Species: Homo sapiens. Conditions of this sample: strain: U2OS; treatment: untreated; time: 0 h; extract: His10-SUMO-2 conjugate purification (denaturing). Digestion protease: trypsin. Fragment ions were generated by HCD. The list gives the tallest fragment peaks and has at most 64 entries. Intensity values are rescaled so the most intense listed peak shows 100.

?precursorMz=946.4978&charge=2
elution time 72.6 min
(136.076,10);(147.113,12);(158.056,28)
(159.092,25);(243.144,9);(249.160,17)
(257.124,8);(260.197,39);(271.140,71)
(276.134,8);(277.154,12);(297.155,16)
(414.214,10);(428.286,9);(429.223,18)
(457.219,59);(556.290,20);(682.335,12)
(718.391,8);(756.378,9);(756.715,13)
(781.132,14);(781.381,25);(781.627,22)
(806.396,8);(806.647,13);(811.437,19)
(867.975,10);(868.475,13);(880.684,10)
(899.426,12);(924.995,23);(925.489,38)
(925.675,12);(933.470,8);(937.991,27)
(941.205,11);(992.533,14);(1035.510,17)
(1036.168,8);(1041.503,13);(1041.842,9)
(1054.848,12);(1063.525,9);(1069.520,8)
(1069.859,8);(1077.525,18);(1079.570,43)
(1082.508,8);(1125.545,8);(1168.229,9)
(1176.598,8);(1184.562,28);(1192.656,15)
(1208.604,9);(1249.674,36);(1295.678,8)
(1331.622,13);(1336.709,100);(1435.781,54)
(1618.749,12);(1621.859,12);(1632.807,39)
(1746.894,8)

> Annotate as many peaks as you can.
{"y1": 147.113, "y2": 260.197, "y9": 992.533, "y10": 1079.570, "y11": 1192.656, "y12": 1249.674, "y13": 1336.709, "y14": 1435.781, "y14^2": 718.391, "y15": 1621.859, "y15^2": 811.437, "y16^2": 867.975, "b1": 158.056, "b2": 271.140, "b3": 457.219, "b4": 556.290, "b15": 1632.807, "b6-H2O": 682.335, "a2": 243.144, "a3": 429.223, "prec-NH3^2": 937.991, "immonium W": 159.092, "y16^2 iso1": 868.475}

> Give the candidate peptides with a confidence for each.
(+43.01)-NLWVSGLSSTTRATDLK [high, 99%]

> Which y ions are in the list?
y1, y2, y9, y10, y11, y12, y13, y14, y15 and y16.

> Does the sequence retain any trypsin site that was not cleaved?
It contains 1, located after R12.